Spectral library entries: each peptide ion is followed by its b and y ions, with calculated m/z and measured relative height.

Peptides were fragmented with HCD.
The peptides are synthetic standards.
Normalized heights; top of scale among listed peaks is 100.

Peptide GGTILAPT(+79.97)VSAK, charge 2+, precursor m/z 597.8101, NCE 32
147.113	28	y(1)
216.098	64	b(3)
218.150	10	y(2)
305.182	34	y(3)
329.182	46	b(4)
341.662	9	y(6)++
377.181	4	y(7)++
404.250	29	y(4)
442.266	11	b(5)
513.303	6	b(6)
585.264	4	y(5)
682.317	48	y(6)
753.354	100	y(7)
866.438	87	y(8)
979.522	47	y(9)

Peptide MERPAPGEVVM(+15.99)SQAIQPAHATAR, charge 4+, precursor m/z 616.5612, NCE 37
175.119	18	y(1)
261.090	4	b(2)
278.154	8	y(5)++
362.198	10	y(7)++
418.241	19	y(4)
434.703	12	b(8)++
518.288	6	y(10)++
555.300	14	y(5)
585.281	20	b(5)
607.289	7	b(11)++
626.337	10	y(6)
723.390	100	y(7)
739.356	14	b(7)
851.448	42	y(8)
868.398	89	b(8)
964.532	16	y(9)
967.467	40	b(9)
1035.569	19	y(10)
1066.535	11	b(10)
1250.660	6	y(12)

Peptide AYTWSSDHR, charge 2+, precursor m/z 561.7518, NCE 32
175.119	19	y(1)
235.108	49	b(2)
301.138	2	y(5)++
312.178	89	y(2)
336.155	18	b(3)
394.178	11	y(6)++
427.205	2	y(3)
444.702	17	y(7)++
514.237	19	y(4)
526.233	3	y(8)++
601.269	100	y(5)
787.348	66	y(6)
888.396	75	y(7)